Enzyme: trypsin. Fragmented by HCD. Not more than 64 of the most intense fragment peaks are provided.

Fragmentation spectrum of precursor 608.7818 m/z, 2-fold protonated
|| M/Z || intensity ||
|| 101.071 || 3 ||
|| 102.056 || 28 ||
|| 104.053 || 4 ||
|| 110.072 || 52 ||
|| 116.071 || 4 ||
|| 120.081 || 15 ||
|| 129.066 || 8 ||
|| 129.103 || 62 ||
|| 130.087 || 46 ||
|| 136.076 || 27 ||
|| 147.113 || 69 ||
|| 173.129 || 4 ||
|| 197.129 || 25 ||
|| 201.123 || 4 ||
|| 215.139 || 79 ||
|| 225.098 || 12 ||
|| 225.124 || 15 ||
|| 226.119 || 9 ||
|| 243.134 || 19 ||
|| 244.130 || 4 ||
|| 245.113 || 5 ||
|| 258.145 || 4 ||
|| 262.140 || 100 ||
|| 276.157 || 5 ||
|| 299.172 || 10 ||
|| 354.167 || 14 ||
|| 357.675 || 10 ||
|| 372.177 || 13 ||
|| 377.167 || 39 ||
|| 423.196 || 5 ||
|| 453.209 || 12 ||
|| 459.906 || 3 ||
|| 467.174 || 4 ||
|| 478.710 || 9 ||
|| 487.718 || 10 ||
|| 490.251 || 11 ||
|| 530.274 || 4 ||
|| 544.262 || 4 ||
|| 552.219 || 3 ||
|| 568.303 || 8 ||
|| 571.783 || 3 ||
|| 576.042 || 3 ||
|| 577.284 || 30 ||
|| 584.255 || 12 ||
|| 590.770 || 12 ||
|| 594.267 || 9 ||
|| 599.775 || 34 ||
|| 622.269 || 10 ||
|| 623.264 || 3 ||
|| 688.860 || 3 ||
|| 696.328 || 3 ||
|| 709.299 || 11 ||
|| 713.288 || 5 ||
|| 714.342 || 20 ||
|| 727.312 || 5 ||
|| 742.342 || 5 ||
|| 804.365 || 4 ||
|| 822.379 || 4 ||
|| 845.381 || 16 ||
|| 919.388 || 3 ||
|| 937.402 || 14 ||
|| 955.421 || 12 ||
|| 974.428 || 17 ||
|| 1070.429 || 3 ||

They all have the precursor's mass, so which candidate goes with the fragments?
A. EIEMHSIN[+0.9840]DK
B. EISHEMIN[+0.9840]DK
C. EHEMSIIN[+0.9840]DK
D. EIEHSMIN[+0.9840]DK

A
Matched ions (b and y): 16 for A, 11 for B, 8 for C and 14 for D.

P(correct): 99%
Labelled peaks: y1 +K at 147.11, y2 +D at 262.14, y3 +N[+0.9840] at 377.17, y4 +I at 490.25, y5 +S at 577.28, y6 +H at 714.34, y6^2+ at 357.68, y7 +M at 845.38, y7^2+ at 423.20, y8 +E at 974.43, y8^2+ at 487.72, y9^2+ +I at 544.26, b2 +EI at 243.13, b3 +E at 372.18, b6 +MHS at 727.31, b8 +IN[+0.9840] at 955.42, y1-H2O at 129.10, y1-NH3 at 130.09, y2-H2O at 244.13, y2-NH3 at 245.11, y6-H2O at 696.33, y8-H2O^2+ at 478.71, b2-H2O at 225.12, b3-H2O at 354.17, b5-H2O at 622.27, b6-H2O at 709.30, b7-H2O at 822.38, b8-H2O at 937.40, a1 at 102.06, a2 at 215.14, parent-H2O^2+ at 599.78, int SI-CO at 173.13, int SI at 201.12, int HS at 225.10, int HSIN[+0.9840] at 453.21, Imm-M at 104.05, Imm-H at 110.07